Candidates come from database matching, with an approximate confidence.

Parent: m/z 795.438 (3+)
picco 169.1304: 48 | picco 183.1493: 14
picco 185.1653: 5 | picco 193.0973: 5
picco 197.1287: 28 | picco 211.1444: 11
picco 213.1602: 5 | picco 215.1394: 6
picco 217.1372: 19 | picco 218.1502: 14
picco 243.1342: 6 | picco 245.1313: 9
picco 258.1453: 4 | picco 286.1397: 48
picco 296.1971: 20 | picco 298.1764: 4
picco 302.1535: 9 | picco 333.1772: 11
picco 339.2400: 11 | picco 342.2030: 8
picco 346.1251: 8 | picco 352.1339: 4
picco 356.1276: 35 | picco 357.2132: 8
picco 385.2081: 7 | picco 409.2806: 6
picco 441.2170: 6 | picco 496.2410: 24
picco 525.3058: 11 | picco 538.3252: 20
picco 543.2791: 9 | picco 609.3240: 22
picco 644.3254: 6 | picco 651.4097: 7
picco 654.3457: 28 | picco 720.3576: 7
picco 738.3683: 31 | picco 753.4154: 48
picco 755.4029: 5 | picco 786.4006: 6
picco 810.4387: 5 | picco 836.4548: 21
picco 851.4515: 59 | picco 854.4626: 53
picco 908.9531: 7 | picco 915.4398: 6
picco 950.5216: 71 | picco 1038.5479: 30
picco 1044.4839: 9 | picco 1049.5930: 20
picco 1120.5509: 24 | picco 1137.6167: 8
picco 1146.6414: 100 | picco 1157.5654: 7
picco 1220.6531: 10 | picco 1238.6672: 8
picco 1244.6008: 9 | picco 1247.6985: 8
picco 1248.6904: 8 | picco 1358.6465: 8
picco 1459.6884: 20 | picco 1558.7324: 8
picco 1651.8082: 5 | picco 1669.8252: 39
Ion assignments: 183.1493 = internal PL-CO | 185.1653 = internal LV-CO | 197.1287 = internal VP | 211.1444 = internal PL | 213.1602 = internal LV | 215.1394 = internal IE-CO | 218.1502 = y2 | 243.1342 = internal IE | 258.1453 = a3 | 286.1397 = b3 | 296.1971 = internal PVV | 298.1764 = internal VTP | 333.1772 = y3 | 339.2400 = internal PLK | 342.2030 = internal VIE | 357.2132 = a4 | 385.2081 = b4 | 409.2806 = internal PVVI | 496.2410 = y4 | 525.3058 = internal PLKAD | 538.3252 = internal PVVIE | 609.3240 = y5 | 651.4097 = internal PVVIEI | 654.3457 = internal PLKADE | 720.3576 = y6-H2O | 738.3683 = y6 | 851.4515 = y7 | 950.5216 = y8 | 1038.5479 = b10 | 1049.5930 = y9 | 1137.6167 = b11 | 1146.6414 = y10 | 1220.6531 = b12-H2O | 1238.6672 = b12 | 1247.6985 = y11
Possible identities:
- GDLVPLKADEVTPVVIEIYDAK	99%
Mods: none
Chemical formula: C109H178N24O35
Monoisotopic mass: 2383.2886 Da
Intensity explained: 60%
Cleavages seen: 13 of 21
Precursor neutral mass: 2383.292 Da

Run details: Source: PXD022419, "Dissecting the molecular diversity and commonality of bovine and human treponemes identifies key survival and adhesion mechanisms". Digestion enzyme: trypsin. The mass spectrometer used for acquisition was Q Exactive.